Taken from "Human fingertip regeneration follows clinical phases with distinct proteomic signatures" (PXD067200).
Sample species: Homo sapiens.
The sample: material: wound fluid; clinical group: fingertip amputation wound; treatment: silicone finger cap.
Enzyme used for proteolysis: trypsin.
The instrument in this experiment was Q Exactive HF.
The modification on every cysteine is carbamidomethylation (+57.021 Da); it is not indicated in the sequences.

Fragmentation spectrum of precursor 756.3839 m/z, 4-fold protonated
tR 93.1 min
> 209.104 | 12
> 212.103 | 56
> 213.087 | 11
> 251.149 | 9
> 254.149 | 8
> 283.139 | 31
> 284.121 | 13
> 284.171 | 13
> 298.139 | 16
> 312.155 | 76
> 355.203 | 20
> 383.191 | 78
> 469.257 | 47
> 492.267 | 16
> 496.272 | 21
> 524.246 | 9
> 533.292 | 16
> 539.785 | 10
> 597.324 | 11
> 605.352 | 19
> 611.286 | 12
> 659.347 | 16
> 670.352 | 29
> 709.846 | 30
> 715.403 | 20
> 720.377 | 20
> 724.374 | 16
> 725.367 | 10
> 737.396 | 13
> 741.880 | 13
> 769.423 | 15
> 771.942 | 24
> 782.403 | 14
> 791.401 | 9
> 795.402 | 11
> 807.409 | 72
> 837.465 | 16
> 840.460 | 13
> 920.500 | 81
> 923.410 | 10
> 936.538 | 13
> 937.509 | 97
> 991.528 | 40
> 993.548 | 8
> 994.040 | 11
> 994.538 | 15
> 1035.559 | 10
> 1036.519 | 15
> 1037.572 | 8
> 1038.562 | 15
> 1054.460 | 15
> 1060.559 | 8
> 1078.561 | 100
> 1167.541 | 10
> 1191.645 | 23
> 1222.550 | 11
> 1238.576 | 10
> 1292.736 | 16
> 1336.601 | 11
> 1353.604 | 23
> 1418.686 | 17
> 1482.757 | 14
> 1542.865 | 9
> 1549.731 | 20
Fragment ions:
y2+ +HK: 284.171
y4+ +HA: 492.267
y5+ +L: 605.352
y6+ +D: 720.377
y7+ +S: 807.409
y8+ +L: 920.500
y9+ +A: 991.528
y10+ +S: 1078.561
y10++: 539.785
y11+ +L: 1191.645
y14++ +PNA: 737.396
b3+ +(+26.02)-VAD: 312.155
b4+ +A: 383.191
b5+ +L: 496.272
b6+ +T: 597.324
b8+ +NA: 782.403
b14+: 1418.686
b14++: 709.846
b15+ +M: 1549.731
y10-H2O+: 1060.559
AH internal: 209.104
PN internal: 212.103
LH internal: 251.149
PNA internal: 283.139
Peptide matches: {"(+26.02)-VADALTNAVAHVDDMPNALSALSDLHAHK": "good"}
Modified residues: an acetaldehyde adduct on the N-terminus; Calculated mass: 3021.4978 Da; Precursor error: +2.9 ppm; From protein: Hemoglobin subunit alpha (HBA1, P69905); Protein's organism: Homo sapiens; Precursor neutral mass: 3021.506 Da